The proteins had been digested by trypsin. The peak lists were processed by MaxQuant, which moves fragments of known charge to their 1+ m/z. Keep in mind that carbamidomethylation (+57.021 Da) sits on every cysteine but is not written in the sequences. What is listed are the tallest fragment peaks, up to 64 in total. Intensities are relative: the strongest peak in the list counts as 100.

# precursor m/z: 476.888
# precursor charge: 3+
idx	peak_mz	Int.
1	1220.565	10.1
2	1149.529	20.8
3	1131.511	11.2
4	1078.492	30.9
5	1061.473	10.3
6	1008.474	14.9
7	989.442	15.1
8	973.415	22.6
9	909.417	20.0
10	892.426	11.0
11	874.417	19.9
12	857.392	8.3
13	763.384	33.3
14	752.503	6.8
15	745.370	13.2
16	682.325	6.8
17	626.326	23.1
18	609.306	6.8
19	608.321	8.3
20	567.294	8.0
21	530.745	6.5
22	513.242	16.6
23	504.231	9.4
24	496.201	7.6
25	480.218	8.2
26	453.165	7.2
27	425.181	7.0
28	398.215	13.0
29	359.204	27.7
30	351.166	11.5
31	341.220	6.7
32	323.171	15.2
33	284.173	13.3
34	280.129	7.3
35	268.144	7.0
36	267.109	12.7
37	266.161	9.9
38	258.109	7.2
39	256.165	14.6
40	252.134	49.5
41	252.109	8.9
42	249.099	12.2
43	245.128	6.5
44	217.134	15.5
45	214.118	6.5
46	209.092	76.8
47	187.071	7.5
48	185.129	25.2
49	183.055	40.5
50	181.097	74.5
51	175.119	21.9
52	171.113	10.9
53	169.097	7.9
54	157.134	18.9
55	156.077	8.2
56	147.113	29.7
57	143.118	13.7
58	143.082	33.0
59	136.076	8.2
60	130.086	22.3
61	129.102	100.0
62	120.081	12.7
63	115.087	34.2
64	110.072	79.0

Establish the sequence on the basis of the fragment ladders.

Precursor m/z 476.888, charge 3+, neutral mass 1427.642 Da.

y ladder from the C-terminus, baseline water + proton = 19.018:
y1 147.113: +128.095 = K
y2 284.173: +137.060 = H
y3 398.215: +114.042 = N
y4 513.242: +115.027 = D
y5 626.326: +113.084 = L/I
y6 763.384: +137.058 = H
y7 892.426: +129.042 = E
y 1078.492: +186.066 = a mass that would fit W, or A + D, or E + G
y 1149.529: +71.037 = A
y 1220.565: +71.036 = A
Going from the last y ion to the whole peptide (MH+): 208.08 = a mass that would fit A + H

b series | from N-terminus | start H+ (1.007):
b2 209.092: +208.085 = a mass that would fit A + H
b3 280.129: +71.037 = A
b4 351.166: +71.037 = A

Sequence with mass gaps: <gap 208.085>AA<gap 186.066>EHLDNHK. Leu and Ile weigh the same, so both are written L.

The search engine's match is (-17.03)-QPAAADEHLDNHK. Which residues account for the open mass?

- (-17.03)-QP: calculated 208.085, observed 208.085
- AD: calculated 186.064, observed 186.066
Peptide mass: 1427.643 Da (calculated).

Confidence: 99%
Ion assignments:
| m/z | ion |
|---|---|
| 147.113 | y1 |
| 284.173 | y2 |
| 398.215 | y3 |
| 513.242 | y4 |
| 626.326 | y5 |
| 763.384 | y6 |
| 892.426 | y7 |
| 504.231 | y8(2+) |
| 1078.492 | y9 |
| 1149.529 | y10 |
| 1220.565 | y11 |
| 209.092 | b2 |
| 280.129 | b3 |
| 351.166 | b4 |
| 129.102 | y1-H2O |
| 130.086 | y1-NH3 |
| 266.161 | y2-H2O |
| 608.321 | y5-H2O |
| 745.370 | y6-H2O |
| 874.417 | y7-H2O |
| 989.442 | y8-H2O |
| 1061.473 | y9-NH3 |
| 530.745 | y9-H2O(2+) |
| 1131.511 | y10-H2O |
| 181.097 | a2 |
| 252.134 | a3 |
| 323.171 | a4 |
| 115.087 | int AA-CO |
| 143.082 | int AA |
| 169.097 | int PA |
| 187.071 | int AD |
| 214.118 | int AAA |
| 249.099 | int EH-H2O |
| 252.109 | int NH |
| 258.109 | int AAD |
| 267.109 | int EH |
| 480.218 | int HLDN |
| 110.072 | imm. H |